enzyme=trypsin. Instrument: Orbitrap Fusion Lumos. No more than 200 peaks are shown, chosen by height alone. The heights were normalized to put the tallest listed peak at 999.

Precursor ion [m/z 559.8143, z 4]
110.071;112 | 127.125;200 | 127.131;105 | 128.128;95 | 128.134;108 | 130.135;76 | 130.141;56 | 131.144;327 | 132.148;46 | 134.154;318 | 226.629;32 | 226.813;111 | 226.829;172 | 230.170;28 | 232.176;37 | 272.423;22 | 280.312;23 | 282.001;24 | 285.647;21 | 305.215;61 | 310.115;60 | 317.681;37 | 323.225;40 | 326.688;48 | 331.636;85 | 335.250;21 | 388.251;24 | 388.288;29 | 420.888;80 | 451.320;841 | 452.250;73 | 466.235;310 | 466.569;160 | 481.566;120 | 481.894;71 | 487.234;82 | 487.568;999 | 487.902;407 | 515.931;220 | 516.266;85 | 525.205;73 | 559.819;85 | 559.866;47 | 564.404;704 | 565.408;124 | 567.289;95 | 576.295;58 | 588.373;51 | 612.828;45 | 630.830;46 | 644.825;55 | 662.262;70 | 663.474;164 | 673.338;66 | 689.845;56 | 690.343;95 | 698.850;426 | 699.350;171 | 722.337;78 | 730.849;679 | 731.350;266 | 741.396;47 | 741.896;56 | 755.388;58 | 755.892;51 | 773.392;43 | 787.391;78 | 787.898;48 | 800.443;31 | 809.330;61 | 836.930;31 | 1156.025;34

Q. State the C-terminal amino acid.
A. Lysine [K].

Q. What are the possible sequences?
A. (+304.21)-M(+15.99)VTFHTNHGDIVIK(+304.21)
Assignment confidence: confident, 99%
Alternatives: n/a

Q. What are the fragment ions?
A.
ion	m/z
H immonium	110.071
reporter	127.125
reporter	127.131
reporter	128.128
reporter	128.134
reporter	130.135
reporter	130.141
reporter	131.144
reporter	132.148
reporter	134.154
intact tag	305.215
int HGD	310.115
y1	451.320
b1	452.250
b10^3+	487.568
b10^3+ M+1	487.902
parent^4+	559.819
y2	564.404
y2 M+1	565.408
b7-H2O^2+	567.289
b7^2+	576.295
b8^2+	644.825
y3	663.474
b9^2+	673.338
b10-NH3^2+	722.337
b10^2+	730.849
b10^2+ M+1	731.350
b11^2+	787.391
b11^2+ M+1	787.898
b12^2+	836.930